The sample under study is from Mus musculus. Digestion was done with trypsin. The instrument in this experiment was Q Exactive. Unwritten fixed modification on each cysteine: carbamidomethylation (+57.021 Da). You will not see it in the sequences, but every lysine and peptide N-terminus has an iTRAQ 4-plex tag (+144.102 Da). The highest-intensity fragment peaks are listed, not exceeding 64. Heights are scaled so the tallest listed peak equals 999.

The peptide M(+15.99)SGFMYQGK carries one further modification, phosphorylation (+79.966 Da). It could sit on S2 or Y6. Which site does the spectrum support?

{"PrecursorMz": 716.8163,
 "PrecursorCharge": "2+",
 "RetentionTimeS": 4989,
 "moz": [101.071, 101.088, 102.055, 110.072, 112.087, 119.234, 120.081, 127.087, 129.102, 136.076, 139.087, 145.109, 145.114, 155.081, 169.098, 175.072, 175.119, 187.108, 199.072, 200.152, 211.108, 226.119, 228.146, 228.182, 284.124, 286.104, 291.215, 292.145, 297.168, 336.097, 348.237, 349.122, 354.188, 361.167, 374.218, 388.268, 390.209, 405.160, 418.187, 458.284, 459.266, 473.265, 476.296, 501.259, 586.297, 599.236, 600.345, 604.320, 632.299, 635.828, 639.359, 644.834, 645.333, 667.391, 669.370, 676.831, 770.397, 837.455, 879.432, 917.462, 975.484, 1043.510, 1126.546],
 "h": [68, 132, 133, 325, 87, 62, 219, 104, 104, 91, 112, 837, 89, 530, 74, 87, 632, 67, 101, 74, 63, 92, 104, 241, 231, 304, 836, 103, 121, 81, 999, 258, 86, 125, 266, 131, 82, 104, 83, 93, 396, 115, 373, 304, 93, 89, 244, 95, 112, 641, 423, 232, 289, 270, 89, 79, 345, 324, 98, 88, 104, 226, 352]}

S2 is the modified position, so the peptide reads M(+15.99)S(+79.97)GFMYQGK. The ion evidence from y4 at 639.359, y5 at 770.397 and y6 at 917.462 matches a modified S2 and not a modification on Y6.

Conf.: confident
Annotation: 348.237: y2 | 145.109: tag ion | 291.215: y1 | 639.359: y4 | 459.266: y3-NH3 | 476.296: y3 | 770.397: y5 | 1043.510: y8-H3PO4 | 120.081: F immonium | 361.167: b2-H3PO4 | 292.145: b1 | 458.284: y3-H2O | 136.076: Y immonium | 599.236: b4-CH4SO | 917.462: y6 | 418.187: b3-H3PO4 | 101.071: Q immonium